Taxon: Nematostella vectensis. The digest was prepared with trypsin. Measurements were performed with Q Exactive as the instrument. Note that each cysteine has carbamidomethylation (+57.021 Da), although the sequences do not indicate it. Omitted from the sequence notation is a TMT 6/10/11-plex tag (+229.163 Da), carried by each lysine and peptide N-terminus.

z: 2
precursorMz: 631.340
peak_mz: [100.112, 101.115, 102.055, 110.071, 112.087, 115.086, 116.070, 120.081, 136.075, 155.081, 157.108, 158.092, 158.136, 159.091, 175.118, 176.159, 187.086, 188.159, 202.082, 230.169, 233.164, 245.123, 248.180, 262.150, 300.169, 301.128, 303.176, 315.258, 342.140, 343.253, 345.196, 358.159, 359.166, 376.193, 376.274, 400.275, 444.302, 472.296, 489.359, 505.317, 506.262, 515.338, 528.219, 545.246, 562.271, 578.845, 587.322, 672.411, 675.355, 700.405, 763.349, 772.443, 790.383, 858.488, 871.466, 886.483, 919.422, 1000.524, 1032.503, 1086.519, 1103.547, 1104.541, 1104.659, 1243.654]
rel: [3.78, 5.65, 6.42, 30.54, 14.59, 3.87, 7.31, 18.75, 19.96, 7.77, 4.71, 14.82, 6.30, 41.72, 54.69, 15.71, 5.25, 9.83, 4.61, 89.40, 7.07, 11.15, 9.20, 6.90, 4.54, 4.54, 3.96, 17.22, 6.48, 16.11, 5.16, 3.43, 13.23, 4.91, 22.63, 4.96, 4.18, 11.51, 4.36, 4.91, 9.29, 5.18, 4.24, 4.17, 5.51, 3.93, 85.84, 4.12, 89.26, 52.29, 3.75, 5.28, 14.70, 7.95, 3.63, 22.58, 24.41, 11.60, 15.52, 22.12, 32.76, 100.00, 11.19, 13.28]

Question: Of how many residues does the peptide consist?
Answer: 8 amino acid residues.

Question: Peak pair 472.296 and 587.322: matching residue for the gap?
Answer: Here the gap is 115.026, a match for aspartate (D) with its residue mass of 115.027.

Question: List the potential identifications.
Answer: IEDLWNSR
Confidence: 99%

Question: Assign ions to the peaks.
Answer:
175.118 → y1
262.150 → y2
376.193 → y3
562.271 → y4
675.355 → y5
790.383 → y6
919.422 → y7
343.253 → b1
472.296 → b2
587.322 → b3
700.405 → b4
886.483 → b5
1000.524 → b6
157.108 → y1-H2O
158.092 → y1-NH3
245.123 → y2-NH3
359.166 → y3-NH3
545.246 → y4-NH3
315.258 → a1
444.302 → a2
672.411 → a4
858.488 → a5
202.082 → internal NS
300.169 → internal LW
301.128 → internal WN
358.159 → internal EDL
102.055 → Imm-E
112.087 → Imm-R-NH3
159.091 → Imm-W
230.169 → cleaved tag

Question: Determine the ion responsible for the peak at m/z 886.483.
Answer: The peak at m/z 886.483 is b5: the first 5 residues (IEDLW), charge 1+.

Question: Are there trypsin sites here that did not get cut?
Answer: No missed sites.

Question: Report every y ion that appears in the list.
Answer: y1, y2, y3, y4, y5, y6 and y7.